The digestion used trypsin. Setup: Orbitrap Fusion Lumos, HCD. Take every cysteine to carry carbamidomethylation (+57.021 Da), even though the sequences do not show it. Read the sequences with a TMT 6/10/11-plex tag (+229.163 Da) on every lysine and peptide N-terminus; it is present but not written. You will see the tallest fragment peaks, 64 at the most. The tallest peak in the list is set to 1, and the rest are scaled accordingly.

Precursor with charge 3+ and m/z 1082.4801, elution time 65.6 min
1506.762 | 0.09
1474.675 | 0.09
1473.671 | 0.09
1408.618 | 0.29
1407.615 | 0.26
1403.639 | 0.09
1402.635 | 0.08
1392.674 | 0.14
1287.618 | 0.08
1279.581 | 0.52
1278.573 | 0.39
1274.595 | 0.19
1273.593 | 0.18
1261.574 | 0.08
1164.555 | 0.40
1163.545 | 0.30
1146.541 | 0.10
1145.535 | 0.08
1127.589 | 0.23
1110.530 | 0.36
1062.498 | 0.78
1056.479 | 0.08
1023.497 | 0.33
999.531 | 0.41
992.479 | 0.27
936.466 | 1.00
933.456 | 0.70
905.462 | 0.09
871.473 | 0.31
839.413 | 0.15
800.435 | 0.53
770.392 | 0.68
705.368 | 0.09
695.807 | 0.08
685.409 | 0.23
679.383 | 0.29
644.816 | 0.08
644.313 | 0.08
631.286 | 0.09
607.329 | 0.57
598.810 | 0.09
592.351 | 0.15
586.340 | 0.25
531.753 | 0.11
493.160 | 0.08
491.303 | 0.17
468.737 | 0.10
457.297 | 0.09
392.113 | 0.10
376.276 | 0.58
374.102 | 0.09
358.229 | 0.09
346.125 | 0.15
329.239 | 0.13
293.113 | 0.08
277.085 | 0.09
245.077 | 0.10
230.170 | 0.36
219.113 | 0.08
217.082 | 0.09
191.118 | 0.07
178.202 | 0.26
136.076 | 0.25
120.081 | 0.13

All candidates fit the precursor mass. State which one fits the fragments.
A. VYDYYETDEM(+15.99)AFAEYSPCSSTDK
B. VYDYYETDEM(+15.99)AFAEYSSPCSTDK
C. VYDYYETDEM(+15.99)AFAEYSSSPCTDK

The answer is VYDYYETDEM(+15.99)AFAEYSSPCSTDK, option B.

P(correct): 0.99
Fragment matches: 936.466 (y6) | 1062.498 (b6) | 933.456 (b5) | 770.392 (b4) | 376.276 (y1) | 607.329 (b3) | 1279.581 (b8 13C) | 1164.555 (b7 13C) | 1278.573 (b8) | 1110.530 (y8) | 230.170 (whole tag) | 1023.497 (y7) | 1163.545 (b7) | 1408.618 (b9 13C) | 679.383 (y4) | 1407.615 (b9) | 136.076 (imm. Y) | 1274.595 (y9 13C) | 1273.593 (y9) | 491.303 (y2) | 592.351 (y3) | 346.125 (internal ETD) | 839.413 (y5) | 120.081 (imm. F) | 329.239 (b1) | 392.113 (internal DEM(+15.99)) | 468.737 (y6²⁺) | 1146.541 (b7-H2O 13C) | 245.077 (internal DE) | 277.085 (internal EM(+15.99)) | 217.082 (internal TD) | 1474.675 (y11 13C) | 1473.671 (y11) | 1403.639 (y10 13C) | 374.102 (internal DEM(+15.99)-H2O) | 905.462 (a5) | 493.160 (internal TDEM(+15.99)) | 219.113 (internal AF) | 1402.635 (y10) | 1145.535 (b7-H2O) | 293.113 (internal YE) | 191.118 (internal AF-CO)